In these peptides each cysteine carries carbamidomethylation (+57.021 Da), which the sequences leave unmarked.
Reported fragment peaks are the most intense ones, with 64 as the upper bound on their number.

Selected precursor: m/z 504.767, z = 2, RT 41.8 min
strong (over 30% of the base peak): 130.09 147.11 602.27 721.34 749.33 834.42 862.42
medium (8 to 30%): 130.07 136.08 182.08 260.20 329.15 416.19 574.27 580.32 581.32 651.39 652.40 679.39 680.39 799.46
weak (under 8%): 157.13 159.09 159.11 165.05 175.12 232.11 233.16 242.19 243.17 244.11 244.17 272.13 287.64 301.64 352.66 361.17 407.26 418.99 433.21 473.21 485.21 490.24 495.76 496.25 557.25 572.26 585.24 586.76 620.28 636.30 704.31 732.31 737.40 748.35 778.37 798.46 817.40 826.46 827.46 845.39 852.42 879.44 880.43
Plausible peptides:
1. RDGSWFLK (prob. 99%)
PTMs: none
Monoisotopic mass: 1007.5189 Da
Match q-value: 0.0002
Protein: Disks large-associated protein 2 (Dlgap2, Q8BJ42)
Location: 870-877
Protein's organism: Mus musculus
Precursor neutral mass: 1007.519 Da
Peak labels: 147.11 is y1 | 260.20 is y2 | 407.26 is y3 | 737.40 is y6 | 852.42 is y7 | 272.13 is b2 | 416.19 is b4 | 602.27 is b5 | 301.64 is b5²⁺ | 749.33 is b6 | 862.42 is b7 | 130.09 is y1-NH3 | 242.19 is y2-H2O | 243.17 is y2-NH3 | 585.24 is b5-NH3 | 732.31 is b6-NH3 | 845.39 is b7-NH3 | 574.27 is a5 | 721.34 is a6 | 834.42 is a7 | 495.76 is prec-H2O²⁺ | 496.25 is prec-NH3²⁺ | 159.09 is immonium W

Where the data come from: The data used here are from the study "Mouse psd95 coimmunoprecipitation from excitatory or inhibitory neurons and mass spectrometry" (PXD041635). Sample source (organism): Mus musculus. Sample details: genotype: PSD95-GFP knock-in, Cre in CaMKII excitatory neurons; neuron type: excitatory; extract: GFP nanobody pull-down of PSD95 complexes. The digest was prepared with trypsin. The spectra come from LTQ, and fragmentation was by HCD.